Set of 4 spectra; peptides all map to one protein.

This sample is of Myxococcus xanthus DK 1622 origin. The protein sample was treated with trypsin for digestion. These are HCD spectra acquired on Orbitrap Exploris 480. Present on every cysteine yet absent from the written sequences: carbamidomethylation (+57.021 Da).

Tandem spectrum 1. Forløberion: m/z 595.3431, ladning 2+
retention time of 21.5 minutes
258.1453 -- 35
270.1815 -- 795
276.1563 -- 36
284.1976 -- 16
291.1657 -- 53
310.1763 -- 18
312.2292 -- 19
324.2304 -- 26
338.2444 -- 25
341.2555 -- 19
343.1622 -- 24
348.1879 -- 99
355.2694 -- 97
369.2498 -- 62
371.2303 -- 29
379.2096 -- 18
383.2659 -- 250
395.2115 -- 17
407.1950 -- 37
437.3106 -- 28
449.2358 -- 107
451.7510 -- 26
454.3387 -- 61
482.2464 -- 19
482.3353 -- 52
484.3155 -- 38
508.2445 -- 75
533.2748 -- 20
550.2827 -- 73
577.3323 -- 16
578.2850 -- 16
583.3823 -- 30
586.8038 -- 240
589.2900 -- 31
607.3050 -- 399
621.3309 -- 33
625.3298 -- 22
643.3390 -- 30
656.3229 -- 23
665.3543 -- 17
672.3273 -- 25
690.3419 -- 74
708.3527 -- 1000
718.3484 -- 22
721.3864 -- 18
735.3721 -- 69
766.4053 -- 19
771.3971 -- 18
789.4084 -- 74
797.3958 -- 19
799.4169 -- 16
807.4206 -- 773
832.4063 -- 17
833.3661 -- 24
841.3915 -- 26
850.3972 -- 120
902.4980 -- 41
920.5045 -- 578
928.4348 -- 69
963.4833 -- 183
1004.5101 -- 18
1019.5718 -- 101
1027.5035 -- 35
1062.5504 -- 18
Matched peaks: y3 +SGK at 291.1657 | y4 +G at 348.1879 | y5 +T at 449.2358 | y6 +T at 550.2827 | y7 +G at 607.3050 | y8 +T at 708.3527 | y9 +V at 807.4206 | y10 +L at 920.5045 | y11 +V at 1019.5718 | b3 +GLV at 270.1815 | b4 +L at 383.2659 | b5 +V at 482.3353 | b6 +T at 583.3823 | y7-H2O at 589.2900 | y8-H2O at 690.3419 | y9-H2O at 789.4084 | y9-H2O²⁺ at 395.2115 | y10-H2O at 902.4980 | y10-H2O²⁺ at 451.7510 | a4 at 355.2694 | a5 at 454.3387 | VTG internal at 258.1453 | VLV internal at 312.2292 | LVTG internal at 371.2303
First choice: GLVLVTGTTGSGK
Estimated confidence: confident
Other contenders: -
Probable second peptide in the scan: VGASASVAIVSGQTSSAKY/3 at m/z 594.98, with y2 at 310.1763 | b8 at 643.3390 | y6 at 656.3229 | y9 at 928.4348 | y10 at 1027.5035

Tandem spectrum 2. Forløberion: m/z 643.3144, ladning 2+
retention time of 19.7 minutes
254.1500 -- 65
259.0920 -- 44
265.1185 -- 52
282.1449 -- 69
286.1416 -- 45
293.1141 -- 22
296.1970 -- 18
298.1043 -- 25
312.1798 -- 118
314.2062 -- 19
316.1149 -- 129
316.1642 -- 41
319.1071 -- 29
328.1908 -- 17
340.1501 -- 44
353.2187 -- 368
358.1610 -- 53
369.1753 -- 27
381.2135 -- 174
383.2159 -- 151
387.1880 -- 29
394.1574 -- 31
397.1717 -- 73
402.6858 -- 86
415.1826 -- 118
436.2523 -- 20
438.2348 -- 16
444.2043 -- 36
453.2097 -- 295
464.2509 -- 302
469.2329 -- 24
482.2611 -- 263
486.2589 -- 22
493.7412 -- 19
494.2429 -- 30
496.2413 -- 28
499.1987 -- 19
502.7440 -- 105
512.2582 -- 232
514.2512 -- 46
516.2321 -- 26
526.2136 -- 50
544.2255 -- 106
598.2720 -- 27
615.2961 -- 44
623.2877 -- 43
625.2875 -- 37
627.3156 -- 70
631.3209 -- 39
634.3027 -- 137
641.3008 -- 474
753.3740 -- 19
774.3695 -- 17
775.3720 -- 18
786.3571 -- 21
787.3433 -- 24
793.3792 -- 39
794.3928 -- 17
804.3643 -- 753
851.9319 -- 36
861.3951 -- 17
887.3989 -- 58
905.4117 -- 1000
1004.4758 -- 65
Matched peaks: y2 +HR at 312.1798 | y3 +A at 383.2159 | y4 +E at 512.2582 | y5 +E at 641.3008 | y6 +Y at 804.3643 | y6²⁺ at 402.6858 | y7 +T at 905.4117 | y7²⁺ at 453.2097 | y8 +V at 1004.4758 | y8²⁺ at 502.7440 | b3 +[Gln->pyro-Glu]-QGL at 282.1449 | b4 +V at 381.2135 | b5 +T at 482.2611 | b7 +YE at 774.3695 | y4-H2O at 494.2429 | y5-H2O at 623.2877 | y6-H2O at 786.3571 | y6-NH3 at 787.3433 | y7-H2O at 887.3989 | y7-H2O²⁺ at 444.2043 | y8-H2O²⁺ at 493.7412 | b3-NH3 at 265.1185 | b5-H2O at 464.2509 | b6-H2O at 627.3156 | a3 at 254.1500 | a4 at 353.2187 | prec-H2O²⁺ at 634.3027 | EE internal at 259.0920 | YE internal at 293.1141 | LVT-H2O internal at 296.1970 | LVT internal at 314.2062
First choice: [Gln->pyro-Glu]-QGLVTYEEAHR
Estimated confidence: confident
Other contenders: -

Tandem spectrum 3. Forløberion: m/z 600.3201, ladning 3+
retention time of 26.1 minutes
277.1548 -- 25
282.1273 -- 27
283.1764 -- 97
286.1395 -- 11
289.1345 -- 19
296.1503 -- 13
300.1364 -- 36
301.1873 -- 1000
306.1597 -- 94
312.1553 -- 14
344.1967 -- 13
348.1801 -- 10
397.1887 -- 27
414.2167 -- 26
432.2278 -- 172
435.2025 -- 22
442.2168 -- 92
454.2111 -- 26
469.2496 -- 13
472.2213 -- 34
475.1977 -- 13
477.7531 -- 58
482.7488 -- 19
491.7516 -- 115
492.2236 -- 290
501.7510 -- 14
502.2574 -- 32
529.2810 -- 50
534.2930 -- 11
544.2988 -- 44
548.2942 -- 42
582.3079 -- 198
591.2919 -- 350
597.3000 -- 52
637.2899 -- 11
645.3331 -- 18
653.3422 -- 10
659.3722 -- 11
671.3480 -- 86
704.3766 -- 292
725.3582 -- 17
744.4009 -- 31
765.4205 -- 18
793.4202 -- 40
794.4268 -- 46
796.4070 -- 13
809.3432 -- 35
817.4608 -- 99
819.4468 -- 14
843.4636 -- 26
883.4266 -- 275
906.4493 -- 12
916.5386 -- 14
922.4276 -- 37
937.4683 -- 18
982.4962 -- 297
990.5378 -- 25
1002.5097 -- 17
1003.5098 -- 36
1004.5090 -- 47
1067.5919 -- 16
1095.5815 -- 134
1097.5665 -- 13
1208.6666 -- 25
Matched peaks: y2 +MR at 306.1597 | y3 +E at 435.2025 | y4 +G at 492.2236 | y5 +V at 591.2919 | y5²⁺ at 296.1503 | y6 +L at 704.3766 | y7 +I at 817.4608 | b6 at 671.3480 | b8 +PD at 883.4266 | b8²⁺ at 442.2168 | b9 +V at 982.4962 | b9²⁺ at 491.7516 | b10 +I at 1095.5815 | b10²⁺ at 548.2942 | b11 +L at 1208.6666 | y2-NH3 at 289.1345 | y4-NH3 at 475.1977 | b6-H2O at 653.3422 | b9-H2O²⁺ at 482.7488 | a10 at 1067.5919 | VGE internal at 286.1395 | PDV internal at 312.1553
First choice: SALRQDPDVILVGEMR
Estimated confidence: confident
Other contenders: -
Probable second peptide in the scan: IPFVVVEQNR/2 at m/z 600.84, with y5 at 645.3331 | y6 at 744.4009 | y7 at 843.4636 | y8 at 990.5378

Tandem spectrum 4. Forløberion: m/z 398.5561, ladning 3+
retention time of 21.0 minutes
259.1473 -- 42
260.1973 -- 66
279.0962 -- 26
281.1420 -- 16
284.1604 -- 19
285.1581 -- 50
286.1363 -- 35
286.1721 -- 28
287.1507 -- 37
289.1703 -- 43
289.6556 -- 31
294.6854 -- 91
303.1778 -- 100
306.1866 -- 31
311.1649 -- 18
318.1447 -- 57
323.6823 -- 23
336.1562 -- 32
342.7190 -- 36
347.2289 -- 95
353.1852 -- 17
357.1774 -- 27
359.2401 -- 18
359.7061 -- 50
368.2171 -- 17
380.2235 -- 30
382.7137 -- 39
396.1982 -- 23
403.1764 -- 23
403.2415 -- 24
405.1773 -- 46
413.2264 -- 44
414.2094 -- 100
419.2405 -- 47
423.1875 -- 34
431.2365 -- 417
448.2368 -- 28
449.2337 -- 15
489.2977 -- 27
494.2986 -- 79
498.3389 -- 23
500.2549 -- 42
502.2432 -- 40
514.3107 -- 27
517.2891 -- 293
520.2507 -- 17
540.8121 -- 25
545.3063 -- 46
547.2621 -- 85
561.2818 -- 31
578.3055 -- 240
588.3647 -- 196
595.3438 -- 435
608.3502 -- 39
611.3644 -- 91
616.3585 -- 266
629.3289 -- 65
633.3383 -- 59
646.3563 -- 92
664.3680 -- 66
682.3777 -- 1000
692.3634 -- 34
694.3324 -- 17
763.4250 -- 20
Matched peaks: y2 +QR at 303.1778 | y3 +Q at 431.2365 | y4 +F at 578.3055 | y4²⁺ at 289.6556 | b3 +FRV at 403.2415 | b4 +N at 517.2891 | b4²⁺ at 259.1473 | b5 +V at 616.3585 | b6 +F at 763.4250 | y3-H2O at 413.2264 | y3-NH3 at 414.2094 | y4-NH3 at 561.2818 | y4-NH3²⁺ at 281.1420 | b2-NH3 at 287.1507 | a5 at 588.3647
First choice: FRVNVFQQR
Estimated confidence: confident
Other contenders: -

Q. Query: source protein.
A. Twitching mobility protein (pilT, Q1DAU3).

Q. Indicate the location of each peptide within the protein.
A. FRVNVFQQR (105-113), GLVLVTGTTGSGK (148-160), SALRQDPDVILVGEMR (215-230), QGLVTYEEAHR (353-363).

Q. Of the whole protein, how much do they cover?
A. Out of 491 residues, 49; that is 10%.